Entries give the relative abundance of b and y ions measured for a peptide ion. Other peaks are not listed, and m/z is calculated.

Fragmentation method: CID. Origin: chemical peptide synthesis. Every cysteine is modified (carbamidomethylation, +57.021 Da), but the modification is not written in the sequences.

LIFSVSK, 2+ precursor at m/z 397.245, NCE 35
227.175 (27) b2
284.160 (4) y5²⁺
374.244 (2) b3
420.245 (3) y4
567.314 (100) y5
680.398 (3) y6

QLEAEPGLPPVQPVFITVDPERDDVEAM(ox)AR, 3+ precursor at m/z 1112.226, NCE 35
571.272 (5) b5
652.799 (3) y11²⁺
692.340 (1) y6
810.370 (2) y14²⁺
838.430 (15) b8
922.393 (12) y8
1038.507 (1) y18²⁺
1200.597 (2) y21²⁺
1249.123 (100) y22²⁺
1304.590 (4) y11
1305.665 (3) y23²⁺
1334.176 (3) y24²⁺
1382.702 (91) y25²⁺
1447.224 (3) y26²⁺
1482.742 (3) y27²⁺

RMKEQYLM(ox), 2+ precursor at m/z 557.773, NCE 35
166.053 (20) y1
279.137 (32) y2
288.149 (16) b2
337.176 (8) b5²⁺
416.244 (36) b3
418.708 (12) b6²⁺
442.201 (16) y3
475.250 (88) b7²⁺
545.286 (32) b4
673.345 (56) b5
827.397 (4) y6
836.408 (56) b6
949.492 (100) b7

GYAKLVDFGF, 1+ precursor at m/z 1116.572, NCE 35
420.224 (6) b4
485.203 (1) y4
533.308 (28) b5
584.271 (1) y5
632.377 (63) b6
697.356 (4) y6
747.404 (65) b7
825.451 (19) y7
894.472 (100) b8
896.488 (14) y8
951.493 (52) b9